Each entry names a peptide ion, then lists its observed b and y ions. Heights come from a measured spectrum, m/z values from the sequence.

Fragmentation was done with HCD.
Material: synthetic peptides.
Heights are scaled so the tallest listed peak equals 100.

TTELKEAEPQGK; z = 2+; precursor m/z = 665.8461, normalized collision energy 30
147.113	11	y1
203.103	21	b2
204.134	33	y2
315.166	2	y6++
332.145	46	b3
332.193	5	y3
429.246	100	y4
443.735	11	y8++
445.229	19	b4
500.277	24	y9++
558.288	12	y5
564.798	31	y10++
573.324	4	b5
615.322	21	y11++
629.325	28	y6
702.367	17	b6
758.368	70	y7
773.404	15	b7
886.463	61	y8
902.447	48	b8
999.547	34	y9
1127.558	13	b10
1128.589	26	y10
1184.579	3	b11

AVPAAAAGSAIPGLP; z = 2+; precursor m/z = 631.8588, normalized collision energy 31
116.071	95	y1
171.113	64	b2
229.155	9	y2
268.166	100	b3
286.176	7	y3
383.229	83	y4
410.240	7	b5
481.277	7	b6
552.314	13	b7
609.336	8	b8
696.367	13	b9
711.404	14	y8
767.405	15	b10
880.489	24	b11
977.541	8	b12

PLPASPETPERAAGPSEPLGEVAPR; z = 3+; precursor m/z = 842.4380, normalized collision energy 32
175.119	8	y1
211.144	32	b2
272.172	6	y2
308.197	3	b3
343.209	5	y3
379.234	4	b4
419.743	12	y8++
442.277	11	y4
466.266	3	b5
571.320	3	y5
576.306	3	y11++
628.341	14	y6
741.425	3	y7
753.905	8	y15++
838.478	34	y8
866.952	28	y17++
917.476	32	y18++
967.521	4	y9
981.998	15	y19++
1030.524	100	y20++
1054.553	4	y10
1074.040	51	y21++
1109.559	24	y22++
1151.605	4	y11
1158.085	86	y23++
1208.627	5	y12

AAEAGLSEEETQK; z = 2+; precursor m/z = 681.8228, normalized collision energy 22
143.081	26	b2
147.113	10	y1
272.124	41	b3
275.171	5	y2
343.161	37	b4
376.219	13	y3
400.183	24	b5
505.262	11	y4
513.267	38	b6
546.264	13	y10++
600.299	16	b7
610.786	44	y11++
634.304	12	y5
646.304	6	y12++
729.341	5	b8
763.347	24	y6
850.379	100	y7
963.463	26	y8
987.427	5	b10
1020.484	69	y9
1091.521	38	y10
1220.564	9	y11

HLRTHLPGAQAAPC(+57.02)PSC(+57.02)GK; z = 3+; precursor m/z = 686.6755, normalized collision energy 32
147.113	10	y1
379.725	16	b6++
403.170	12	y7++
492.280	18	b9++
548.250	70	y5
556.310	56	b10++
591.828	46	b11++
627.347	39	b12++
645.358	22	b5
650.792	19	y13++
758.442	70	b6
805.333	100	y7
876.370	16	y8
947.407	19	y9

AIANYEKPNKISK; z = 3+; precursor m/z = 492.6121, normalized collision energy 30
147.113	7	y1
185.128	19	b2
234.145	8	y2
553.814	9	y9++
610.835	26	y10++
646.354	100	y11++
686.420	13	y6
702.896	7	y12++
814.515	6	y7
943.557	4	y8

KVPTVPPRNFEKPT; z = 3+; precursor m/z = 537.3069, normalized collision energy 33
120.066	7	y1
217.118	100	y2
228.171	17	b2
325.223	1	b3
345.213	7	y3
543.291	44	y9++
592.825	14	y10++
633.354	2	b11++
643.349	8	y11++
691.875	50	y12++
735.367	1	y6
988.521	4	y8
1085.574	27	y9
1184.642	4	y10
1285.690	2	y11

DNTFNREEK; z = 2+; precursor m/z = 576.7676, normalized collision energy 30
147.113	51	y1
230.077	55	b2
276.155	40	y2
331.125	15	b3
462.233	37	y7++
519.254	100	y8++
675.342	44	y5
822.410	68	y6
877.380	37	b7
923.458	48	y7
1006.422	32	b8

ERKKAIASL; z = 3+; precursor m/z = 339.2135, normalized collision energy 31
132.102	100	y1
219.134	24	y2
286.151	13	b2
307.193	17	b5++
363.735	19	b6++
399.253	17	b7++
414.246	9	b3
442.769	14	b8++
542.341	15	b4
602.387	3	y6
613.378	33	b5
726.462	17	b6

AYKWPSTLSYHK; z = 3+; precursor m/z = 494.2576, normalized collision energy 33
147.113	39	y1
235.108	21	b2
267.637	6	y4++
275.145	6	b4++
284.172	57	y2
323.671	9	b5++
324.179	10	y5++
363.203	14	b3
367.187	3	b6++
374.703	6	y6++
447.235	21	y3
466.745	17	y8++
474.253	5	b8++
534.267	100	y4
549.282	45	b4
559.785	13	y9++
623.833	9	y10++
647.351	53	y5
705.364	3	y11++
733.367	6	b6
748.399	37	y6
834.414	12	b7
835.431	25	y7
932.484	66	y8
1118.563	15	y9

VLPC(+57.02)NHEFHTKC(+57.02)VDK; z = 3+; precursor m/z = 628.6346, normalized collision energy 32
147.113	10	y1
213.160	22	b2
262.140	10	y2
361.208	4	y3
444.224	4	y7++
517.758	7	y8++
521.239	7	y4
649.334	3	y5
650.809	3	y10++
707.830	11	y11++
750.381	6	y6
787.846	17	y12++
836.372	100	y13++
887.440	4	y7
1034.509	4	y8
1163.551	5	y9

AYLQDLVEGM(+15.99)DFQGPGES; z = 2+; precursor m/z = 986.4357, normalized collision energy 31
235.108	39	b2
348.192	27	b3
389.167	100	y4
446.188	100	y5
574.247	29	y6
591.277	24	b5
704.361	30	b6
721.315	7	y7
803.430	16	b7
989.494	7	b9
1136.529	7	b10
1251.556	10	b11